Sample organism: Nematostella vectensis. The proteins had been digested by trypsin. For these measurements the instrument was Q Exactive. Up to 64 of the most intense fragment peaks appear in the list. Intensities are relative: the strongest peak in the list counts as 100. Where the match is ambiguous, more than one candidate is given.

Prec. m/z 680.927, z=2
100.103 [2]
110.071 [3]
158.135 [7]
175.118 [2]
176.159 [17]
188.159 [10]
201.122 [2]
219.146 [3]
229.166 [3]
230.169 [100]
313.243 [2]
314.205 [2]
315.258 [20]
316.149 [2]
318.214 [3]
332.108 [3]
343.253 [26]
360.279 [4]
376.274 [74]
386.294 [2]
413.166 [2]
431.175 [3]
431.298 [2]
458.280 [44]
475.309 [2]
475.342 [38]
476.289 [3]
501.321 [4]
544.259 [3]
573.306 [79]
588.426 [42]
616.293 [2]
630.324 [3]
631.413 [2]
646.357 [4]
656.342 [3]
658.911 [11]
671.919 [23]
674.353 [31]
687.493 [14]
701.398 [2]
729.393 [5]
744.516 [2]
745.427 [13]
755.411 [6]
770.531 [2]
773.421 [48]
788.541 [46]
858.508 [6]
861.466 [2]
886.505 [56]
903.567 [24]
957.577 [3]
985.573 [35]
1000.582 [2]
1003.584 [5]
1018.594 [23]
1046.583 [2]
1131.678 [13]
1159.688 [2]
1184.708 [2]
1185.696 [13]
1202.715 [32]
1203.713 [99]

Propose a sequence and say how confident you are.
1. [TMT6plex]-LDDTVLVK[TMT6plex] 0.99

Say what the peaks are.
y1 at 376.274, y2 at 475.342, y3 at 588.426, y4 at 687.493, y5 at 788.541, y6 at 903.567, y7 at 1018.594, b1 at 343.253, b2 at 458.280, b3 at 573.306, b4 at 674.353, b5 at 773.421, b6 at 886.505, b7 at 985.573, y5-H2O at 770.531, y7-H2O at 1000.582, b4-H2O at 656.342, b5-H2O at 755.411, a1 at 315.258, a4 at 646.357, a5 at 745.427, a6 at 858.508, a7 at 957.577, p-H2O++ at 671.919, internal TV at 201.122, internal TVL at 314.205, internal DTV at 316.149, internal DDT at 332.108, internal DDTV at 431.175, tag ion at 230.169